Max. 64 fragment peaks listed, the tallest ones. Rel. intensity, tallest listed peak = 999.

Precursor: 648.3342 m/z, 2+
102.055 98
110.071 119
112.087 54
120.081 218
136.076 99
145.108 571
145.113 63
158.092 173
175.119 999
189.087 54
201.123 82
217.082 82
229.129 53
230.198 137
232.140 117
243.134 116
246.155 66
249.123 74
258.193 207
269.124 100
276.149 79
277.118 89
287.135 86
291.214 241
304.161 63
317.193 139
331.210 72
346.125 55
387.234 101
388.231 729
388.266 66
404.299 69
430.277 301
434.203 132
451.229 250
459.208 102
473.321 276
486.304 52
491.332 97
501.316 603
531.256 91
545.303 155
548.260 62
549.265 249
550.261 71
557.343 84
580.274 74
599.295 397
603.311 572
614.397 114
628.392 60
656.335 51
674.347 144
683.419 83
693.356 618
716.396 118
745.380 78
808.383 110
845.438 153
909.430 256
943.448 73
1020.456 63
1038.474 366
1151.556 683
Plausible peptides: {"(+144.10)-LETDIEFER": 0.99}
Elemental formula: C54[13C]3H90N13[15N]O20 | Monoisotopic mass: 1294.6527 Da | Precursor error: +0.9 ppm | Share of listed intensity explained: 47% | Backbone bonds with an ion: 8 of 8 | Protein: Lamin tail domain-containing protein 1 (Lmntd1, Q9D4C1) | Residues: 295-303 | Observed mass: 1294.654 Da | Residues the ladder does not order: none
Ions assigned: 102.06: E immonium | 112.09: R-NH3 immonium | 120.08: F immonium | 145.11: intact tag | 158.09: y1-NH3 | 175.12: y1 | 230.20: a1 | 258.19: b1 | 287.14: y2-NH3 | 304.16: y2 | 346.13: int. ETD | 387.23: b2 | 434.20: y3-NH3 | 451.23: y3 | 459.21: int. ETDI | 580.27: y4 | 603.31: b4 | 693.36: y5 | 716.40: b5 | 808.38: y6 | 845.44: b6 | 909.43: y7 | 1020.46: y8-H2O | 1038.47: y8

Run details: Species: Mus musculus. Experimental condition: material: sperm; itraq mix: Cmtm4 knockout and wild type. Proteins were proteolysed with trypsin. For these measurements the instrument was Q Exactive.